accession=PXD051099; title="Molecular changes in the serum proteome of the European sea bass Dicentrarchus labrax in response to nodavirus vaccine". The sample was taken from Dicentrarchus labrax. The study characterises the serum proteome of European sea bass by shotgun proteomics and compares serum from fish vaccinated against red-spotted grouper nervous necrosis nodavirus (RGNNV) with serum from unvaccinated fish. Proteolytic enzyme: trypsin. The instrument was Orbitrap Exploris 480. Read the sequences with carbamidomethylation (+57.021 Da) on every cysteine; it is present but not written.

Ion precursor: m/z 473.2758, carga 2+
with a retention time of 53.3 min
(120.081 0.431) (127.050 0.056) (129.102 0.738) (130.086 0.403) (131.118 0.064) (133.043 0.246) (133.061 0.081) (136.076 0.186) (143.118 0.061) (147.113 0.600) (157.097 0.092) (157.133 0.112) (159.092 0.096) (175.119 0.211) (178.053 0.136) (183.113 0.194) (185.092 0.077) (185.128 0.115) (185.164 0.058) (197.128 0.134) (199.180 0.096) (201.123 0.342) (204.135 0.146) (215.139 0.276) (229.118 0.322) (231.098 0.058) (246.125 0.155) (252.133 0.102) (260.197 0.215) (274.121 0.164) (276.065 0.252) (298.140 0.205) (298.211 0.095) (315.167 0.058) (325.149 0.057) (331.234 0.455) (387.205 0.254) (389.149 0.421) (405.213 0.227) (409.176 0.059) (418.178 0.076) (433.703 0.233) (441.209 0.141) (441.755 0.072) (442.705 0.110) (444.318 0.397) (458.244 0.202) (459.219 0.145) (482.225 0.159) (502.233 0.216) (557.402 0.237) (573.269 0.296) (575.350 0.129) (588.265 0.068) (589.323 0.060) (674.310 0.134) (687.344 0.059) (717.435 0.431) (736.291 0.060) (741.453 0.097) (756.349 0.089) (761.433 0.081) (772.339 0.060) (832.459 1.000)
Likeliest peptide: IDCIIAIK
Estimated probability: 99%
Modifications: only the fixed ones
Elemental formula: C42H76N10O12S
Share of listed intensity explained: 52%
Cleavages seen: 7 of 7
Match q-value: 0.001
Measured neutral mass: 944.537 Da
Order not fixed by the main ion series: none
Marked peaks:
  129.102 y1-H2O
  130.086 y1-NH3
  133.043 imm. C(cam)
  147.113 y1
  201.123 a2
  229.118 b2
  260.197 y2
  298.211 internal IIA
  331.234 y3
  387.205 internal CII
  389.149 b3
  444.318 y4
  458.244 internal CIIA
  502.233 b4
  557.402 y5
  717.435 y6
  832.459 y7